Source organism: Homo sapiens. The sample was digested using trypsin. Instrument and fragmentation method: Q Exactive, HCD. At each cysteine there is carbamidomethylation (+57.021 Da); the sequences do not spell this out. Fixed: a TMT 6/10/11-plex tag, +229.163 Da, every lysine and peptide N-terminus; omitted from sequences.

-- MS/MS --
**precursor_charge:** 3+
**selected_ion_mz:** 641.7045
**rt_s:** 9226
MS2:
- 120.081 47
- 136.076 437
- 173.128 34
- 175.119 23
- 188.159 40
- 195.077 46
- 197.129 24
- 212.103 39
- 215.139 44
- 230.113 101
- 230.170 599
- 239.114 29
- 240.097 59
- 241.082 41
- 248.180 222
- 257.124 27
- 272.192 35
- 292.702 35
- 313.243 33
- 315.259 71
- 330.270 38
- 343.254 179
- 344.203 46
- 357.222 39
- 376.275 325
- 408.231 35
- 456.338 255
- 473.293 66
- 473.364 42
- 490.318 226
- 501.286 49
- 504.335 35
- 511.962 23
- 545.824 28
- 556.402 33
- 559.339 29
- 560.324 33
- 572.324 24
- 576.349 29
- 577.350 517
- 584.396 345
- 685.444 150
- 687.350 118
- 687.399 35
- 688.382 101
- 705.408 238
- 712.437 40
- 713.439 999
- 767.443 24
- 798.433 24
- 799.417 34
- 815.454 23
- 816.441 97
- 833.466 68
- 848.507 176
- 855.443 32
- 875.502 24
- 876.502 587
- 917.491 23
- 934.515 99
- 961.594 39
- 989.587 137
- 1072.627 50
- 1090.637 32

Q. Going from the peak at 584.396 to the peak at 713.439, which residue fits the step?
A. That is a gap of 129.043, so it matches glutamate (E) (residue mass 129.043).

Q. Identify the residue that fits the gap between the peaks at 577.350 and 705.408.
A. A difference of 128.058 is observed; it matches glutamine (Q), residue mass 128.059.

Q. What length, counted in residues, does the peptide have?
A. It contains 12 residues.

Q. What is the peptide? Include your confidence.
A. ILQEYITQQSNK
Confidence in the match: firm, 99%

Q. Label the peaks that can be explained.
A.
y1 376.275
y2 490.318
y3 577.350
y4 705.408
y5 833.466
y6 934.515
b1 343.254
b2 456.338
b3 584.396
b4 713.439
b5 876.502
b6 989.587
b7 1090.637
y2-NH3 473.293
y3-H2O 559.339
y3-NH3 560.324
y4-H2O 687.399
y4-NH3 688.382
y4-H2O²⁺ 344.203
y5-H2O 815.454
y5-NH3 816.441
y5-H2O²⁺ 408.231
y6-NH3 917.491
b7-H2O 1072.627
a1 315.259
a3 556.402
a4 685.444
a5 848.507
a6 961.594
internal-IT-H2O 197.129
internal-TQ-H2O 212.103
internal-IT 215.139
internal-TQ 230.113
internal-QQ 257.124
imm. Y 136.076
cleaved tag 230.170